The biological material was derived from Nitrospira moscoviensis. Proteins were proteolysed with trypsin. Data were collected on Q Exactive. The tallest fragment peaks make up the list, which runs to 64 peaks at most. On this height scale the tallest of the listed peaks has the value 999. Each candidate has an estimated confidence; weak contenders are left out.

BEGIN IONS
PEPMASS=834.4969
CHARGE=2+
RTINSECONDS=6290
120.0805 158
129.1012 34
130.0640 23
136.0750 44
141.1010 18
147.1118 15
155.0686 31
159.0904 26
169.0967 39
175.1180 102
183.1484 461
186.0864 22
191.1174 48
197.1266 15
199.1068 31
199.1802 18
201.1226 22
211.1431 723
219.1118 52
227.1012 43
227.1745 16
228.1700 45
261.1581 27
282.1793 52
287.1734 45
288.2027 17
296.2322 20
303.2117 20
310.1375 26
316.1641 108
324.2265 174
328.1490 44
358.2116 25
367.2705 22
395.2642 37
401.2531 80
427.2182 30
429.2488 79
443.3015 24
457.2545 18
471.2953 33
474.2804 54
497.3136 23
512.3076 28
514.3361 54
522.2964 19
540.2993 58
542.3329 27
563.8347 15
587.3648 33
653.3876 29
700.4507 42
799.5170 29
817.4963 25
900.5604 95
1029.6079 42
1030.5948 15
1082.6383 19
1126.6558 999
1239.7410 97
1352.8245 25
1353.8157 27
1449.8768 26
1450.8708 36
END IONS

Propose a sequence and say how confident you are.
FAPLLPETVLIWLR
Est. probability: 99%

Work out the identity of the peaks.
120.0805 = immonium F, 141.1010 = internal AP-CO, 159.0904 = immonium W, 169.0967 = internal AP, 175.1180 = y1, 183.1484 = internal PL-CO, 191.1174 = a2, 199.1068 = internal PE-CO, 199.1802 = internal LL-CO, 201.1226 = internal TV, 211.1431 = internal PL, 219.1118 = b2, 227.1012 = internal PE, 227.1745 = internal LL, 282.1793 = internal APL, 288.2027 = y2, 310.1375 = internal PET-H2O, 316.1641 = b3, 324.2265 = internal PLL, 328.1490 = internal PET, 395.2642 = internal APLL, 401.2531 = a4, 427.2182 = internal PETV, 429.2488 = b4, 457.2545 = y3-NH3, 474.2804 = y3, 514.3361 = a5, 540.2993 = internal PETVL, 542.3329 = b5, 563.8347 = y9 2+, 587.3648 = y4, 653.3876 = internal PETVLI, 700.4507 = y5, 799.5170 = y6, 900.5604 = y7, 1029.6079 = y8, 1126.6558 = y9, 1239.7410 = y10, 1352.8245 = y11, 1449.8768 = y12, 1450.8708 = y12 isotope

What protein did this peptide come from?
FAD-binding FR-type domain-containing protein (NITMOv2_1592, A0A0K2GAL9), residues 133 to 146.

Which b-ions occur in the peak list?
b2, b3, b4 and b5.

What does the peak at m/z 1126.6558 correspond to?
It is y9 at m/z 1126.6558: the last 9 residues (PETVLIWLR), charge 1+.

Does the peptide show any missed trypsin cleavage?
No, none.